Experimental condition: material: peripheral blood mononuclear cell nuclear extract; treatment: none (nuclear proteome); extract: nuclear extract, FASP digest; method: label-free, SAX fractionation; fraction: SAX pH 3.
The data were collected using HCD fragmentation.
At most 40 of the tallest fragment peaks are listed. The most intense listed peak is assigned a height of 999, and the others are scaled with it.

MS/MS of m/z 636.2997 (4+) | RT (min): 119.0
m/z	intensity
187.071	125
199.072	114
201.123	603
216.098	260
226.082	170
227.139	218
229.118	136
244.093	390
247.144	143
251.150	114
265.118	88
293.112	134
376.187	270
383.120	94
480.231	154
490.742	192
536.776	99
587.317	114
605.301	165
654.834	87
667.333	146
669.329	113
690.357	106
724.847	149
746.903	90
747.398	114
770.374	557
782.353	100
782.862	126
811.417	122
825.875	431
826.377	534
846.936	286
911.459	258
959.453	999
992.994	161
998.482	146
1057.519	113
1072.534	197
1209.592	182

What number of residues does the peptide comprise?
The peptide is 23 residues long.

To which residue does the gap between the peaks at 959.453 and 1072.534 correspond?
The gap equals 113.081 and corresponds to leucine or isoleucine (L/I), which has a residue mass of 113.084.

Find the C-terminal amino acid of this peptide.
The residue is arginine (R).

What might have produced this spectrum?
NEGEGAYEAELAVHLPQGAHYMR
Confidence: secure

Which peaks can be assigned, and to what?
959.45 → y8
480.23 → y8²⁺
1072.53 → y9
536.78 → y9²⁺
1209.59 → y10
605.30 → y10²⁺
654.83 → y11²⁺
690.36 → y12²⁺
746.90 → y13²⁺
811.42 → y14²⁺
846.94 → y15²⁺
911.46 → y16²⁺
992.99 → y17²⁺
244.09 → b2
226.08 → b2-H2O
216.10 → a2
187.07 → int. EG
251.15 → int. HL
265.12 → int. YE-CO
293.11 → int. YE

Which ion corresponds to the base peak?
The ion y8 gives the peak at m/z 959.453; it corresponds to the last 8 residues (PQGAHYMR), charge 1+.

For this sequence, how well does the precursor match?
The error is -0.4 ppm, given a calculated m/z of 636.2999.